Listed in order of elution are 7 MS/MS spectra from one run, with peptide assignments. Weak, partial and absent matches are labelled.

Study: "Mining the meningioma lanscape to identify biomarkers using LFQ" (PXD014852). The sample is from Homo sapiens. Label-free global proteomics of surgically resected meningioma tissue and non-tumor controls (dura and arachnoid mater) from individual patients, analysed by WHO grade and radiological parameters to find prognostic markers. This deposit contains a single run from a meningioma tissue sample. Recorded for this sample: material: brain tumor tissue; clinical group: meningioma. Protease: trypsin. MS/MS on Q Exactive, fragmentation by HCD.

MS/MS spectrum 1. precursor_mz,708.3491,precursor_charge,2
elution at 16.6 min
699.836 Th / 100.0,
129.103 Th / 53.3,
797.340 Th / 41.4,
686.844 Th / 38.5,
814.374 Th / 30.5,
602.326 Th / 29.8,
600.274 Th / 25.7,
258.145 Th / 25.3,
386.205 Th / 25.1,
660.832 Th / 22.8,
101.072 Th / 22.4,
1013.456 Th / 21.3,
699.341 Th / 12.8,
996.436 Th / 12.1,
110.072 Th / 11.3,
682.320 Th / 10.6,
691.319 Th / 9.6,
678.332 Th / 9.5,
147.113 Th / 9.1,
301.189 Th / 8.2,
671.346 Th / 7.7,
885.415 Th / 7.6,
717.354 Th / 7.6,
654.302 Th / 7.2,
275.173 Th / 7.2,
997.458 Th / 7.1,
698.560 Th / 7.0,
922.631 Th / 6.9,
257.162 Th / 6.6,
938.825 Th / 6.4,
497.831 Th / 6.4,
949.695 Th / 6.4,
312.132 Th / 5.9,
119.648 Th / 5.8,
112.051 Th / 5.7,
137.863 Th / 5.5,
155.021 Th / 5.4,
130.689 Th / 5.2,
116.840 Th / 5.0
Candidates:
1. [Carbamyl]-REEAAVDAQQQK 75%
2. something unlisted 25%
Peak annotations:
101.072  imm. Q
129.103  y1-H2O
147.113  y1
257.162  y2-H2O
258.145  y2-NH3
275.173  y2
312.132  b2-NH3
386.205  y3-NH3
600.274  b5
602.326  y5
671.346  a6
682.320  b6-NH3
699.341  b6
699.836  prec-NH3^2
717.354  y6
797.340  b7-NH3
814.374  b7
885.415  b8
996.436  b9-NH3
1013.456  b9

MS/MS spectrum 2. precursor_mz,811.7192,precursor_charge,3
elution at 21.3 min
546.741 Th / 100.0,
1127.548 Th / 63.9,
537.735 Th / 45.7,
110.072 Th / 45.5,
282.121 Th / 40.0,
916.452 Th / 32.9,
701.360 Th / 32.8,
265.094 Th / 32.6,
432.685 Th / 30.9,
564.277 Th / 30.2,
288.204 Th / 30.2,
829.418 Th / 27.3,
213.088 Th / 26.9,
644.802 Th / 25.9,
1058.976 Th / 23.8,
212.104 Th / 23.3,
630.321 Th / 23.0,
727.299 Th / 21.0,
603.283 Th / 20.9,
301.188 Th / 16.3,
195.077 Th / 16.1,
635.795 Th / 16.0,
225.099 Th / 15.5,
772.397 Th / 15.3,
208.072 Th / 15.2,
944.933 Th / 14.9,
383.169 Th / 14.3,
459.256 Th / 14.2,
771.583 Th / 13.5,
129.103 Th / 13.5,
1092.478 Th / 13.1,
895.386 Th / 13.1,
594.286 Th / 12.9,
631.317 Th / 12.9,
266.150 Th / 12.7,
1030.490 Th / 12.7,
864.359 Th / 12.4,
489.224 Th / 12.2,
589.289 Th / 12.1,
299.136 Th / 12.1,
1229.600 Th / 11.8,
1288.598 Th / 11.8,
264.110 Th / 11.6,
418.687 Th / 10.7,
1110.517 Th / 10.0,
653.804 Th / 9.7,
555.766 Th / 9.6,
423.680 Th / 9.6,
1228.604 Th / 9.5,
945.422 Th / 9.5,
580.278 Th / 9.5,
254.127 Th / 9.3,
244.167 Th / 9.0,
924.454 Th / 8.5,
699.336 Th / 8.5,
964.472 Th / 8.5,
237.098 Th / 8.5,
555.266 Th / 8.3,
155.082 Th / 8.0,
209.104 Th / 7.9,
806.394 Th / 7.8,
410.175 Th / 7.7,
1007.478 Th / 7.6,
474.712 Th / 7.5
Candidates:
1. [Carbamidomethyl]-SHTSEGAHLDITPNSGAAGNSAGPK 40%
2. SH[Carbamidomethyl]TSEGAHLDITPNSGAAGNSAGPK 30%
3. something unlisted 30%
Peak annotations under the best match:
110.072  imm. H
129.103  y1-H2O
155.082  internal-GP
209.104  internal-AH
212.104  internal-PN
244.167  y2
254.127  a2
264.110  b2-H2O
282.121  b2
299.136  internal-PNS
301.188  y3
383.169  b3
423.680  b8-H2O^2
432.685  b8^2
459.256  y5
489.224  b9^2
537.735  b10-H2O^2
546.741  b10^2
555.266  y13-H2O^2
555.766  y13-NH3^2
564.277  y13^2
603.283  b11^2
630.321  y7
644.802  b12-H2O^2
653.804  b12^2
701.360  y8
727.299  b7
772.397  y9
829.418  y10
864.359  b8
916.452  y11
1030.490  y12
1092.478  b10
1110.517  y13-NH3
1127.548  y13
1228.604  y14
1229.600  y14 M+1
1288.598  b12-H2O

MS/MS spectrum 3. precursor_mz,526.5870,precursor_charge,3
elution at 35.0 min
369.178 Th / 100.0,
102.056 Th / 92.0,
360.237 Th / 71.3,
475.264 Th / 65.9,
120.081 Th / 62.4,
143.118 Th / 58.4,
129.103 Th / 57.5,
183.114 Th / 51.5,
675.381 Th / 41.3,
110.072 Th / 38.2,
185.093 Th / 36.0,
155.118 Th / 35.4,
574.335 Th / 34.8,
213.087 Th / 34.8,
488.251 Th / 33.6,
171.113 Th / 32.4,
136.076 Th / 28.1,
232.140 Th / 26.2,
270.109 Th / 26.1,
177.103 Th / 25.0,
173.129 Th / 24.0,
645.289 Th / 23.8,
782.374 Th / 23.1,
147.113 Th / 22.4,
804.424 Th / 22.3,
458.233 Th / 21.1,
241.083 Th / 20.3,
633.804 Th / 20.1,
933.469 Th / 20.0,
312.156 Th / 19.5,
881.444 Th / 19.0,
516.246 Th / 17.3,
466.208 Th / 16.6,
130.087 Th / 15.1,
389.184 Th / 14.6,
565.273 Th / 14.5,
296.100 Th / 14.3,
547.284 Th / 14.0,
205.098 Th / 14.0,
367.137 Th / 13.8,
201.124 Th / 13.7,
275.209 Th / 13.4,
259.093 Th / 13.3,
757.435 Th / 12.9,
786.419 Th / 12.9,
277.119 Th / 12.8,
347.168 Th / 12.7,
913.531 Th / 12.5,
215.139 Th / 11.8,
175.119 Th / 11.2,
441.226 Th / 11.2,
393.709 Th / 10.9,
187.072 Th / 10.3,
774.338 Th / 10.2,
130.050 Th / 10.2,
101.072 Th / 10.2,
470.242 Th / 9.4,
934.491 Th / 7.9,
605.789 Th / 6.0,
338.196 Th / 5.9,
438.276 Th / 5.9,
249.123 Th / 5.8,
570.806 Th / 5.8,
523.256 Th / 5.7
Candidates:
1. [Delta:H(2)C(2)]-VGEGFEEETVDGRK 90%
Peak annotations:
102.056  imm. E
120.081  imm. F
129.103  y1-H2O
130.087  y1-NH3
147.113  y1
155.118  a2
173.129  internal-TV-CO
177.103  internal-GF-CO
183.114  b2
187.072  internal-GE
201.124  internal-TV
205.098  internal-GF
241.083  internal-EE-H2O
249.123  internal-FE-CO
259.093  internal-EE
277.119  internal-FE
312.156  b3
338.196  y6^2
360.237  y3
369.178  b4
393.709  y7-H2O^2
458.233  y4-NH3
475.264  y4
488.251  a5
516.246  b5
574.335  y5
633.804  y11^2
645.289  b6
675.381  y6
774.338  b7
786.419  y7-H2O
804.424  y7
933.469  y8

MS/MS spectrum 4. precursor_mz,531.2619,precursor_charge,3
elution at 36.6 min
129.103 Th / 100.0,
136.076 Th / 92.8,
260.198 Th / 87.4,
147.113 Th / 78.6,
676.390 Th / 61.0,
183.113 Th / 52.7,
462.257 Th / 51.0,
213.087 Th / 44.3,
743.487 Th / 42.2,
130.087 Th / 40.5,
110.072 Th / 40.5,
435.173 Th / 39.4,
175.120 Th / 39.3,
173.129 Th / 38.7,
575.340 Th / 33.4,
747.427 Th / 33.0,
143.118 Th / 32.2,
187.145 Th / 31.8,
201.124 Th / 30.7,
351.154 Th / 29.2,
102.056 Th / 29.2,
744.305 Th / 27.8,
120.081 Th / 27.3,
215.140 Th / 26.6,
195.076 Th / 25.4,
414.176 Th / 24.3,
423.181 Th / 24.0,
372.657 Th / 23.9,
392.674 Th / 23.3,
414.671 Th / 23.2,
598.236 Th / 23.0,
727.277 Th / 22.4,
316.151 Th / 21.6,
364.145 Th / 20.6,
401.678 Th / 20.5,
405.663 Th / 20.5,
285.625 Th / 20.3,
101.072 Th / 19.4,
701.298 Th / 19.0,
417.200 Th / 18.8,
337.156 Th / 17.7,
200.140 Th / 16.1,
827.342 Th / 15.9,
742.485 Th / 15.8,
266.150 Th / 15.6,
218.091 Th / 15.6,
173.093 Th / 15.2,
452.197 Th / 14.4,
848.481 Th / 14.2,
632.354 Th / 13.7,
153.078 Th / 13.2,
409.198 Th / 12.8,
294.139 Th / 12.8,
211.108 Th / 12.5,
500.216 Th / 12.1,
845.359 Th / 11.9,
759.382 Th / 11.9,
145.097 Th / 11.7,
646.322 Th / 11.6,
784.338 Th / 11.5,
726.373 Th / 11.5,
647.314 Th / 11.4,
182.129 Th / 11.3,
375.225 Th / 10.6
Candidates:
1. [Carbamyl]-HRDYETATLSDIK 65%
2. something unlisted 35%
Peak annotations:
102.056  imm. E
110.072  imm. H
129.103  y1-H2O
130.087  y1-NH3
136.076  imm. Y
145.097  internal-TA-CO
147.113  y1
153.078  a1
173.093  internal-TA
173.129  internal-LS-CO
183.113  internal-LS-H2O
187.145  internal-TL-CO
201.124  internal-LS
215.140  internal-TL
218.091  b3-NH3^2
260.198  y2
316.151  internal-LSD
364.145  b5-NH3^2
372.657  b5^2
375.225  y3
414.176  b6-H2O^2
414.671  b6-NH3^2
417.200  internal-TLSD
423.181  b6^2
435.173  b3-NH3
452.197  b3
462.257  y4
500.216  b8-H2O^2
575.340  y5
598.236  b4-NH3
676.390  y6
727.277  b5-NH3
744.305  b5
747.427  y7
827.342  b6-H2O
845.359  b6
848.481  y8

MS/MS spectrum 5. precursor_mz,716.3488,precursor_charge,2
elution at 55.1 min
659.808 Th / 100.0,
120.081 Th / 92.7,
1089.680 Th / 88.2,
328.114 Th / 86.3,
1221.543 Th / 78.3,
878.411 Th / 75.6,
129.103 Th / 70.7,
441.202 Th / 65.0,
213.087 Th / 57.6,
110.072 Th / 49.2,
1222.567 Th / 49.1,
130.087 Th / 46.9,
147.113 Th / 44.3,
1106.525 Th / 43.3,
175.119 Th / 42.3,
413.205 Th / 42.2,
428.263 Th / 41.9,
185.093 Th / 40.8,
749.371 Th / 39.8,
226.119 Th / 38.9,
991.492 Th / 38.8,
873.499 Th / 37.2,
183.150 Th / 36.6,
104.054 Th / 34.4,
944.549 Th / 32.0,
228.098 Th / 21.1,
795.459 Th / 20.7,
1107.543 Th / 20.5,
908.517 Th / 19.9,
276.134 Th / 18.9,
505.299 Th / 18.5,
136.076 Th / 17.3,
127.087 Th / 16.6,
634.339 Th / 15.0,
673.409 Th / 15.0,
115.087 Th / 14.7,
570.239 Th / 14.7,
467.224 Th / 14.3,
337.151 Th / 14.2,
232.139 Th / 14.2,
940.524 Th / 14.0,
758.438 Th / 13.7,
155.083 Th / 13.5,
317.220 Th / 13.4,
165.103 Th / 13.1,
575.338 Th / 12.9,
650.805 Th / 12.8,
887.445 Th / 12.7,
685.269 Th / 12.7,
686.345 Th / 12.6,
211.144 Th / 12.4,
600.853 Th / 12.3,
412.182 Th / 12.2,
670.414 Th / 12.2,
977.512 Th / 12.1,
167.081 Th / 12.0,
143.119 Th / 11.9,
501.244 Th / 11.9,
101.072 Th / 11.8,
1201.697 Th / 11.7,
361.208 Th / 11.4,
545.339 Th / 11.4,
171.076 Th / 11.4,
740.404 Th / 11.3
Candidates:
1. LPDDIEDESTGLK 99%
Peak annotations:
129.103  y1-H2O
130.087  y1-NH3
147.113  y1
183.150  a2
211.144  b2
317.220  y3
328.114  internal-PDD
413.205  a4
441.202  b4
505.299  y5
570.239  internal-PDDIE
634.339  y6
650.805  y12-H2O^2
659.808  y12^2
685.269  internal-PDDIED
749.371  y7
878.411  y8
991.492  y9
1106.525  y10
1221.543  y11

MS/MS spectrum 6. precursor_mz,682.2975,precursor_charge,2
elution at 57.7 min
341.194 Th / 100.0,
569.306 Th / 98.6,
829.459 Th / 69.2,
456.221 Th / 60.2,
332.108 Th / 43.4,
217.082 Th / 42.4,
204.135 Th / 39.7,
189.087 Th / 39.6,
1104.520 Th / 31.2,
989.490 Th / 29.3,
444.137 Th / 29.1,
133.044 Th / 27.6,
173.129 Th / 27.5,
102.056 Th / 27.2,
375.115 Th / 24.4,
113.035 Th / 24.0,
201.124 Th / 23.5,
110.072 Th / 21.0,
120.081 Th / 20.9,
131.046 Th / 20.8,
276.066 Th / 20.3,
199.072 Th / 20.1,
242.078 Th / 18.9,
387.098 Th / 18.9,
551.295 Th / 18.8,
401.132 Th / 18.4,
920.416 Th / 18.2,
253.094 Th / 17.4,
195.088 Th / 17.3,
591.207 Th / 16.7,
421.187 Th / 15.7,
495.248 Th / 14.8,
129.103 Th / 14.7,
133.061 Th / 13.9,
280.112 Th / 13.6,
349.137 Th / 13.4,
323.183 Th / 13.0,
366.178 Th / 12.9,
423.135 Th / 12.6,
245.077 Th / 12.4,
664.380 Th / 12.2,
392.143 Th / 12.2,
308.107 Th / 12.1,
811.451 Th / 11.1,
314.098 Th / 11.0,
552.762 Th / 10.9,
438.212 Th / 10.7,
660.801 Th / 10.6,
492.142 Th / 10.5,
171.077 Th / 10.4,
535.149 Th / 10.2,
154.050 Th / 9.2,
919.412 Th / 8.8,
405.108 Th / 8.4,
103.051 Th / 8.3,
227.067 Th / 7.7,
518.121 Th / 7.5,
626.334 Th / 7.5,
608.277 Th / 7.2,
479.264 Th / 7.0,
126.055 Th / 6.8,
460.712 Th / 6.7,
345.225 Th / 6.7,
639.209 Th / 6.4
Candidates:
1. [Carbamyl]-SEDC[Carbamidomethyl]FILDHGK 90%
Peak annotations:
102.056  imm. E
103.051  a1
110.072  imm. H
120.081  imm. F
129.103  y1-H2O
131.046  b1
133.044  imm. C(cam)
195.088  internal-HG
204.135  y2
217.082  internal-ED-CO
227.067  internal-ED-H2O
242.078  b2-H2O
245.077  internal-ED
253.094  internal-DH
276.066  internal-DC[Carbamidomethyl]
280.112  internal-C[Carbamidomethyl]F-CO
308.107  internal-C[Carbamidomethyl]F
323.183  y3-H2O
341.194  y3
366.178  internal-LDH
375.115  b3
387.098  internal-EDC[Carbamidomethyl]-H2O
405.108  internal-EDC[Carbamidomethyl]
423.135  internal-DC[Carbamidomethyl]F
438.212  y4-H2O
456.221  y4
479.264  internal-ILDH
495.248  y8^2
535.149  b4
551.295  y5-H2O
552.762  y9^2
569.306  y5
608.277  y10-H2O^2
664.380  y6-H2O
811.451  y7-H2O
829.459  y7
989.490  y8
1104.520  y9

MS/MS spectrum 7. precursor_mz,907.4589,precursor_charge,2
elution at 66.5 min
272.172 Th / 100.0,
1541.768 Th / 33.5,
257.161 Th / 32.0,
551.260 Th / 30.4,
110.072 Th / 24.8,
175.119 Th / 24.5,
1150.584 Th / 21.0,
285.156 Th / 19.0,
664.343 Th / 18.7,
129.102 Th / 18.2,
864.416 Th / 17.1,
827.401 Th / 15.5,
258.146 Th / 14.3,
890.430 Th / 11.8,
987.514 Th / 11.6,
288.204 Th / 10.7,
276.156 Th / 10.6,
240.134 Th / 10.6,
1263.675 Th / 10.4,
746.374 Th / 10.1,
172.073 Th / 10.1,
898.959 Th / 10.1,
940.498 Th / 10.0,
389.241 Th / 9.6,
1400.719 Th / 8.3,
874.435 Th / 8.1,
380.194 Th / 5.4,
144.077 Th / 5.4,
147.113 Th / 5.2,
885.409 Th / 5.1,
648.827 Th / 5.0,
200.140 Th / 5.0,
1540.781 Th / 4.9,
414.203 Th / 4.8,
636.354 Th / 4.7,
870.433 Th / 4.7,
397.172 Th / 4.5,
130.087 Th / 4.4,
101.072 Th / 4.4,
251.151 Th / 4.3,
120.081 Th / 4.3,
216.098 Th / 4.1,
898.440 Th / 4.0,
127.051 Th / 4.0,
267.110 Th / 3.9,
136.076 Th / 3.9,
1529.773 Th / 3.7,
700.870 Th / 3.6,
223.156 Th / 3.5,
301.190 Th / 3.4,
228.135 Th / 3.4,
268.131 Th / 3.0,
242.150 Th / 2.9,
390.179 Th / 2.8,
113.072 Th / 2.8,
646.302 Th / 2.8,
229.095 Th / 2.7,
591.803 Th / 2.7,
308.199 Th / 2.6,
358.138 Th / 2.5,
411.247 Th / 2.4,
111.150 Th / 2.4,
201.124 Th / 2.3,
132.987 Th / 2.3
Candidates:
1. [Carbamidomethyl]-NLEHLYLQNNEIEK 85%
2. something unlisted 15%
Peak annotations:
101.072  imm. Q
110.072  imm. H
129.102  y1-H2O
130.087  y1-NH3
136.076  imm. Y
144.077  a1
147.113  y1
172.073  b1
223.156  internal-HL-CO
229.095  internal-NN
242.150  internal-LQ
251.151  internal-HL
257.161  a2
258.146  y2-H2O
267.110  internal-EH
268.131  b2-NH3
276.156  y2
285.156  b2
358.138  internal-NNE
380.194  internal-LEH
389.241  y3
397.172  b3-NH3
414.203  b3
551.260  b4
591.803  b9^2
636.354  a5
648.827  b10^2
664.343  b5
700.870  y11^2
746.374  y6
827.401  b6
874.435  y7
898.959  prec-NH3^2
940.498  b7
987.514  y8
1150.584  y9
1263.675  y10
1400.719  y11
1529.773  y12